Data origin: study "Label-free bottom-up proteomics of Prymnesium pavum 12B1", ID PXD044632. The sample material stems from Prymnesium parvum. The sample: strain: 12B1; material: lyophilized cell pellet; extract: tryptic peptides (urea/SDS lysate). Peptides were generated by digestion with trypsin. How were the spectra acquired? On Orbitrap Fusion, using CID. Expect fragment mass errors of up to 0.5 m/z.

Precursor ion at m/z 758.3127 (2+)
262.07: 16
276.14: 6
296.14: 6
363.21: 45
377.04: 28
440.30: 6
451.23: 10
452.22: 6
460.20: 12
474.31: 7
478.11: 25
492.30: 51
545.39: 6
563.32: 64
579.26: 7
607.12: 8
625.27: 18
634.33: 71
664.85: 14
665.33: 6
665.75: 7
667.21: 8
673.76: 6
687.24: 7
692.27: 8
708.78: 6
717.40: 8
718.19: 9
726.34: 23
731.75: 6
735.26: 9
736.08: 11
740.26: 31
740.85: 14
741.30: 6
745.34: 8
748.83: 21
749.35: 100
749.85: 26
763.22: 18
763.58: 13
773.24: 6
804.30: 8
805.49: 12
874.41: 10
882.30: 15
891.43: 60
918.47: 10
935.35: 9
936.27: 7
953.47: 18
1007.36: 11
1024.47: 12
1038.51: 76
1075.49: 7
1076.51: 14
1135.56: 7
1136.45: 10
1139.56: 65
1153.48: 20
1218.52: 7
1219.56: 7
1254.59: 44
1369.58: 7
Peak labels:
- y2 +EK, 276.14
- y3 +S, 363.21
- y4 +E, 492.30
- y5 +A, 563.32
- y6 +A, 634.33
- y8 +QE, 891.43
- y9 +F, 1038.51
- y10 +T, 1139.56
- y11 +D, 1254.59
- b2 +M[Oxidation]N, 262.07
- b3 +D, 377.04
- b4 +T, 478.11
- b5 +F, 625.27
- b7 +QE, 882.30
- b8 +A, 953.47
- b9 +A, 1024.47
- b10 +E, 1153.48
- b12 +SE, 1369.58
- y4-H2O, 474.31
- y5-H2O, 545.39
- y7-H2O, 745.34
- y8-NH3, 874.41
- b4-H2O, 460.20
- b5-H2O, 607.12
- b6-H2O, 735.26
- b8-H2O, 935.35
- b9-NH3, 1007.36
- b10-H2O, 1135.56
- b10-NH3, 1136.45
- p-H2O²⁺, 749.35
Match: M[Oxidation]NDTFQEAAESEK
Confidence: 99%
Cleavages seen: 10 of 12
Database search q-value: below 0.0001
Organism: Prymnesium parvum
Measured neutral mass: 1514.611 Da
Residues whose order the peaks leave open: M1-N2, Q6-E7